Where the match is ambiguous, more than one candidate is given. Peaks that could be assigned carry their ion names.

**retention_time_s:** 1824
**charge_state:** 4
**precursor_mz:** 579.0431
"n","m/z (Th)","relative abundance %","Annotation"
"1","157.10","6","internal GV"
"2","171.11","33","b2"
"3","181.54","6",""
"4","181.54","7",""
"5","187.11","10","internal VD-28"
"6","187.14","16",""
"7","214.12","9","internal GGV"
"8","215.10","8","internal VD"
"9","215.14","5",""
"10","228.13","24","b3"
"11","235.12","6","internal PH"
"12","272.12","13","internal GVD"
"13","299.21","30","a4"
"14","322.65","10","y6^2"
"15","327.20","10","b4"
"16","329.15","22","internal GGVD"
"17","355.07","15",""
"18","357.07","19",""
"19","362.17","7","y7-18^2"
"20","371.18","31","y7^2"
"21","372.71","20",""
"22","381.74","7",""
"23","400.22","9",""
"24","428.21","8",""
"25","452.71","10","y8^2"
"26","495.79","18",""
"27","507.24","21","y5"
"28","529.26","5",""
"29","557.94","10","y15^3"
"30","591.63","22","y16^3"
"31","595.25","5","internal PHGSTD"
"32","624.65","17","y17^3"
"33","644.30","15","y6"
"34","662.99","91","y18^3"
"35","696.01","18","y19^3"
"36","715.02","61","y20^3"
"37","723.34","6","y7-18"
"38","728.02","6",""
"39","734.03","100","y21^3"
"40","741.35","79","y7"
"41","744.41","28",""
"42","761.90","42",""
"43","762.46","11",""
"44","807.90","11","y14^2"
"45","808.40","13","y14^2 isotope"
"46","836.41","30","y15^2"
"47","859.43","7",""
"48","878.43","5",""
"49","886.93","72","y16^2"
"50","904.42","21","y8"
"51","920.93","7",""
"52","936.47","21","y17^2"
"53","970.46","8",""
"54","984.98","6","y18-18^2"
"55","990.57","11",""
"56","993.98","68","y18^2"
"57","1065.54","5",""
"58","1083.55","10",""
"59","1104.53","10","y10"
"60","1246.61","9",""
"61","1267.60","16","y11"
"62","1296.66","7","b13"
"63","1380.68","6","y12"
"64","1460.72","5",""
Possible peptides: {"LGGVDVTGPHLYSIYPHGSTDK": 0.99}
Modified residues: none
Precursor error: -0.2 ppm
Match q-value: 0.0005
Source protein: Proteasome subunit beta type-7 (PSMB7, Q99436)
Position in protein: 143-164
Species: Homo sapiens
Neutral mass: 2312.143 Da
Peptide ends: one end was not made by the enzyme
Order not fixed by the main ion series: P9-H10, G18-K22

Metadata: Organism: Homo sapiens. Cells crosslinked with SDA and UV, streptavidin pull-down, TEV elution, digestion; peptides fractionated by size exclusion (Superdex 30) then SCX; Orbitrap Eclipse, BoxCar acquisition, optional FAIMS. Experimental condition: treatment: in situ SDA crosslinking with UV; fraction: SEC fraction 7. The proteins underwent trypsin digestion. Acquisition was done on Orbitrap Eclipse.